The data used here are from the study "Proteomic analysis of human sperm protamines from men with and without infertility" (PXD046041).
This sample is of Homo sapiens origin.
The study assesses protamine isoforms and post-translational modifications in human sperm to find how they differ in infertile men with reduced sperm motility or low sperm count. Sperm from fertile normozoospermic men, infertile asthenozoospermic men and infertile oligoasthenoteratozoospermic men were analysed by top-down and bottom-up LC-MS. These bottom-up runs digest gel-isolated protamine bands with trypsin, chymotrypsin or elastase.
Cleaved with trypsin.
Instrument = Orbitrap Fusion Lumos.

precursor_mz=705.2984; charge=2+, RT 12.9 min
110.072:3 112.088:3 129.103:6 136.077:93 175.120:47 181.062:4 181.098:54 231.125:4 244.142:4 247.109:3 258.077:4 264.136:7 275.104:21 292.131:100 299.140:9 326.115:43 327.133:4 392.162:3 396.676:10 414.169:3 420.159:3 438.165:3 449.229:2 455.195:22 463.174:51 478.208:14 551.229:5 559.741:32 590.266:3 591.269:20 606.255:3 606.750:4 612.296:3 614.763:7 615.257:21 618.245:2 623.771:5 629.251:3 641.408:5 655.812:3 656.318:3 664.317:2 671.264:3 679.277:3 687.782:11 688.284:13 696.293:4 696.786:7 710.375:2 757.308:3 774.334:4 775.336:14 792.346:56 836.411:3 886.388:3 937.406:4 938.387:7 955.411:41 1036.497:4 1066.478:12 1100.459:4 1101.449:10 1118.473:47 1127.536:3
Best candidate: YQYYSNKHC[Trioxidation]R
Match probability: 0.90
Mods: trioxidation on C9 | Chemical formula: C60H84N18O20S | Mass error: -0.5 ppm | Bond coverage: 8 of 9 | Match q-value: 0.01 | Protein match: Phospholipase A2, membrane associated (PLA2G2A, P14555) | Position in protein: 129-138 | Species: Homo sapiens | Precursor neutral mass: 1408.582 Da | Residues the ladder does not order: S5-N6
Peak annotations:
y1: 175.120
y2: 326.115
y3: 463.174
y4: 591.269
y6: 792.346
y6^2: 396.676
y7: 955.411
y7^2: 478.208
y8: 1118.473
y8^2: 559.741
y9^2: 623.771
b2: 292.131
b3: 455.195
b9^2: 618.245
y5-17: 688.284
y6-18: 774.334
y7-18: 937.406
y7-17: 938.387
y8-18: 1100.459
y8-17: 1101.449
y8-17^2: 551.229
y9-18^2: 614.763
y9-17^2: 615.257
b2-17: 275.104
b3-17: 438.165
b8-18: 1066.478
a2: 264.136
p-18^2: 696.293
p-17^2: 696.786
internal YYS: 414.169
imm(H): 110.072
imm(R-17): 112.088
imm(Y): 136.077